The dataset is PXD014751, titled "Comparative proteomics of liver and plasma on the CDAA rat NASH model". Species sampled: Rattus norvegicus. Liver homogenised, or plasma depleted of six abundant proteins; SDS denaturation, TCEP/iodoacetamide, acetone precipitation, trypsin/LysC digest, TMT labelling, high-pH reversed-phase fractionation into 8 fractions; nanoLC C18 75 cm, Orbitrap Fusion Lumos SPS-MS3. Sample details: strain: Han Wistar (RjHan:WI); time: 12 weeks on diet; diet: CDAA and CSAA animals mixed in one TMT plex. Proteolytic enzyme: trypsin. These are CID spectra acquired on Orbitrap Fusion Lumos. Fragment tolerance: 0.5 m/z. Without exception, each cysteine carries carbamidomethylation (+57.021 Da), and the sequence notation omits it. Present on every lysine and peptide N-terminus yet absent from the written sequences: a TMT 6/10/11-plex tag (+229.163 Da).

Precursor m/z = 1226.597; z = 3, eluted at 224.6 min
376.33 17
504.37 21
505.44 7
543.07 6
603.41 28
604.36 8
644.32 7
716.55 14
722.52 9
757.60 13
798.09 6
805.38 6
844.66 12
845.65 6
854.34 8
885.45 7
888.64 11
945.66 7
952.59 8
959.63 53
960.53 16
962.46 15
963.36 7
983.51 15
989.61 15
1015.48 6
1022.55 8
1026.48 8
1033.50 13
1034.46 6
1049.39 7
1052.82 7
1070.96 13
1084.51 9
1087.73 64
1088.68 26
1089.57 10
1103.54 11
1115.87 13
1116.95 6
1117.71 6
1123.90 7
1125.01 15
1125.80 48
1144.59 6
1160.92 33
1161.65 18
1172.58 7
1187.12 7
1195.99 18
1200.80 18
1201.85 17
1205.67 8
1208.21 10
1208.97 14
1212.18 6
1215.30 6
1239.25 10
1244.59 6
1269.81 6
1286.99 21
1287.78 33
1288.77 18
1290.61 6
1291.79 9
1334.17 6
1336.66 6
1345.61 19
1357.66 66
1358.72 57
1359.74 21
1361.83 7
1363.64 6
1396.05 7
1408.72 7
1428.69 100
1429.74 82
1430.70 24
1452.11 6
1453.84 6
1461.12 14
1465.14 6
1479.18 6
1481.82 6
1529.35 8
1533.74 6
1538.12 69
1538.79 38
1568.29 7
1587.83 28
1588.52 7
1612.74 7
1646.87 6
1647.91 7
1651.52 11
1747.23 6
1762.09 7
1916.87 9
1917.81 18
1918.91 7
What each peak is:
376.33	y1 +K
722.52	y5
885.45	y6 +Y
1022.55	y7 +H
1612.74	y12
1239.25	y20++
1461.12	y24++
644.32	b4
757.60	b5 +L
888.64	b6 +M
989.61	b7 +T
716.55	b11++
1033.50	b17++
1529.35	b25++
603.41	y4-H2O
1287.78	y21-H2O++
1160.92	b19-H2O++
604.36	y4-H2O 13C
Putative peptide: SLTLLMTPDTEGSFDVECLTTDHYTGGMK
P(correct): 0.90
Runners-up: YMNCGQTCIAPDYILCEASLQDQIVQK via the M+1 peak 0.05
Modifications: only the fixed ones
Chemical formula: C153[13C]8H255N35[15N]2O54S3
Theoretical neutral mass: 3676.7716 Da
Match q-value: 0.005
From protein: Ceruloplasmin (Cp, P13635)
Residues: 676-704
Protein's organism: Rattus norvegicus